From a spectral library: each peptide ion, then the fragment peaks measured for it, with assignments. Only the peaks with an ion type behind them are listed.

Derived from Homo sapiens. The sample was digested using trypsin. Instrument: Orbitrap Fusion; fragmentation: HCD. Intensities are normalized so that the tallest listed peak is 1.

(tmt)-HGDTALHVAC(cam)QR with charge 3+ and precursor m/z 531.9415
{110.071, 0.72} <imm. H>,
{112.087, 0.02} <imm. R-NH3>,
{175.119, 0.10} <y1>,
{209.140, 0.11} <int HV-CO>,
{223.155, 0.02} <int LH-CO>,
{230.170, 0.08} <cleaved tag>,
{237.135, 0.08} <int HV>,
{251.151, 0.03} <int LH>,
{270.142, 0.05} <b3 2+>,
{286.151, 0.03} <y2-NH3>,
{303.177, 0.02} <y2>,
{311.661, 0.16} <b4-H2O 2+>,
{320.666, 0.16} <b4 2+>,
{347.179, 0.08} <b5-H2O 2+>,
{356.185, 0.16} <b5 2+>,
{367.229, 0.05} <b1>,
{385.690, 0.38} <y6 2+>,
{412.727, 0.02} <b6 2+>,
{424.250, 0.02} <b2>,
{442.232, 0.04} <y7 2+>,
{446.181, 0.04} <y3-NH3>,
{463.208, 0.09} <y3>,
{477.751, 0.02} <y8 2+>,
{481.256, 0.26} <b7 2+>,
{517.220, 0.03} <y4-NH3>,
{525.941, 0.02} <prec-H2O 3+>,
{528.275, 0.07} <y9 2+>,
{534.245, 0.86} <y4>,
{539.278, 0.27} <b3>,
{566.309, 0.04} <b9 2+>,
{616.286, 0.03} <y5-NH3>,
{622.315, 0.04} <b4-H2O>,
{633.314, 1.00} <y5>,
{640.325, 0.17} <b4>,
{683.372, 0.10} <a5>,
{693.354, 0.05} <b5-H2O>,
{710.357, 0.04} <b11 2+>,
{711.363, 0.71} <b5>,
{753.346, 0.02} <y6-NH3>,
{770.373, 0.52} <y6>,
{796.453, 0.16} <a6>,
{824.447, 0.99} <b6>,
{883.458, 0.10} <y7>,
{954.496, 0.02} <y8>,
{1055.536, 0.02} <y9>,
{1227.592, 0.04} <y11>
Estimated confidence: 99%

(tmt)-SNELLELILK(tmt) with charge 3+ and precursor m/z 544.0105
{102.055, 0.08} <imm. E>,
{199.181, 0.07} <int LL-CO>,
{215.139, 0.05} <int EL-CO>,
{227.176, 0.03} <int LL>,
{230.170, 0.08} <cleaved tag>,
{243.134, 0.12} <int EL>,
{245.184, 0.01} <y2 2+>,
{356.218, 0.01} <int ELL>,
{376.276, 0.62} <y1>,
{431.247, 0.03} <b2>,
{489.360, 1.00} <y2>,
{532.293, 0.02} <a3>,
{560.288, 0.38} <b3>,
{600.393, 0.02} <y8 2+>,
{602.444, 0.39} <y3>,
{645.373, 0.03} <a4>,
{655.358, 0.02} <b4-H2O>,
{673.372, 0.57} <b4>,
{715.529, 0.14} <y4>,
{758.464, 0.02} <a5>,
{786.456, 0.30} <b5>,
{826.561, 0.01} <y5-H2O>,
{844.571, 0.09} <y5>,
{887.504, 0.05} <a6>,
{915.499, 0.88} <b6>,
{957.654, 0.02} <y6>,
{1000.590, 0.02} <a7>,
{1028.583, 0.27} <b7>,
{1141.665, 0.02} <b8>
Estimated confidence: 99%